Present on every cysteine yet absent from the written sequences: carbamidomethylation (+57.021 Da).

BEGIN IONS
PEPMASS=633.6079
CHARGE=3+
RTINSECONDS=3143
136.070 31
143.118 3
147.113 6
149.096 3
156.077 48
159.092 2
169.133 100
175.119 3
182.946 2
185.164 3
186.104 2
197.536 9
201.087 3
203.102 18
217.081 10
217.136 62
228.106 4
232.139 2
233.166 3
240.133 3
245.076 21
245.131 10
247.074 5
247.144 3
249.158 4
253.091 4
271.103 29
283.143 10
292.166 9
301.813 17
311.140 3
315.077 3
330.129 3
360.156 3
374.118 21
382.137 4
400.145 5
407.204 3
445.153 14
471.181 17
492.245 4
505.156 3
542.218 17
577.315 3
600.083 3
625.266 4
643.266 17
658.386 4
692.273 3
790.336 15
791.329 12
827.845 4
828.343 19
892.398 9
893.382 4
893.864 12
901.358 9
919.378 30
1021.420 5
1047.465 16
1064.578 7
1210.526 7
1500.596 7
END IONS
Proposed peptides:
  LMDEEAYKEFTAAEDH [0.99]
Mods: none | Monoisotopic mass: 1897.8040 Da | Error: -1.1 ppm | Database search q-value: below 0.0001 | From protein: Glycine cleavage system H protein (SMACR_07976, A0A8S8ZPK6) | Position in protein: 154-169 | Neutral mass: 1897.802 Da | Order not shown by the fragments: L1-M2, E4-A6
Fragment assignments:
| m/z | ion |
|---|---|
| 156.077 | y1 |
| 201.087 | int(EA) |
| 217.081 | int(DE-CO) |
| 217.136 | a2 |
| 245.076 | int(DE) |
| 245.131 | b2 |
| 247.074 | int(MD) |
| 253.091 | y2-H2O |
| 271.103 | y2 |
| 292.166 | int(YK) |
| 330.129 | int(EEA) |
| 360.156 | b3 |
| 374.118 | int(DEE) |
| 382.137 | y3-H2O |
| 400.145 | y3 |
| 445.153 | int(DEEA) |
| 471.181 | y4 |
| 492.245 | int(EAYK) |
| 505.156 | int(MDEE) |
| 542.218 | y5 |
| 643.266 | y6 |
| 790.336 | y7 |
| 827.845 | y14^2 |
| 901.358 | y8-H2O |
| 919.378 | y8 |
| 1047.465 | y9 |
| 1210.526 | y10 |

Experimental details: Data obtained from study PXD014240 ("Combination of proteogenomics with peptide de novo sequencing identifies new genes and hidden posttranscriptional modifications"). Biological source: Sordaria macrospora. Experimental condition: strain: R19027 (wild type); genotype: wild type; genome: PRJNA391581; material: mycelium; time: 7 days; medium: BMM liquid medium; method: trypsin digestion, pH 8. enzyme=trypsin.